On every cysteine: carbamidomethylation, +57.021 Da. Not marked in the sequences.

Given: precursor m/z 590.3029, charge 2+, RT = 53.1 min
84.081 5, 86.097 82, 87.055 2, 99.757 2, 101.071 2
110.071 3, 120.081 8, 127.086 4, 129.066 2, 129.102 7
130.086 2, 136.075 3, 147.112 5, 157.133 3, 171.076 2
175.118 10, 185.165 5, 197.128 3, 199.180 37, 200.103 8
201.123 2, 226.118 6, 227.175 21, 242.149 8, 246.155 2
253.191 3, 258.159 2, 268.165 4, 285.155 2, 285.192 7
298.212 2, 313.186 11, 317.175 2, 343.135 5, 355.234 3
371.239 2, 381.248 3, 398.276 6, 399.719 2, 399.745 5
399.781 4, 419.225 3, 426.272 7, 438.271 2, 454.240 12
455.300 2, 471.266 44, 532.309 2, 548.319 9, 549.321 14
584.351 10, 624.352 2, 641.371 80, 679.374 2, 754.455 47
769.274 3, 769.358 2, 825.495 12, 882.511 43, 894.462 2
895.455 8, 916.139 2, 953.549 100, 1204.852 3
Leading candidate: NGLDTFLSGQK
Assignment confidence: very high
Formula: C51H82N14O18
Calculated mass: 1178.5932 Da
Matched intensity: 18%
Bonds covered: 5 of 10
Protein match: Dihydropteridine reductase (G4VCD7)
Organism: Schistosoma mansoni
Order not shown by the fragments: N1-L3, D4-T5, S8-Q10
Ion assignments: 84.081 -> Imm-K-NH3, 86.097 -> Imm-L/I, 87.055 -> a1, 101.071 -> Imm-Q, 120.081 -> Imm-F, 129.102 -> y1-H2O, 130.086 -> y1-NH3, 147.112 -> y1, 285.155 -> b3, 419.225 -> y4, 532.309 -> y5, 679.374 -> y6, 895.455 -> y8
Another precursor seems to contribute: LLAGAIGIPQAR (2+, m/z 590.36): 175.118 -> y1, 227.175 -> b2, 246.155 -> y2, 298.212 -> b3, 355.234 -> b4, 426.272 -> b5, 471.266 -> y4, 584.351 -> y5, 641.371 -> y6, 754.455 -> y7, 825.495 -> y8, 882.511 -> y9, 953.549 -> y10

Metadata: The sample analysed here came from Schistosoma mansoni. Sample details: material: esophageal fragment of adult worm; time: adult, 45 days after mouse infection. Protein cleavage by trypsin. The peptides were measured on Q Exactive HF.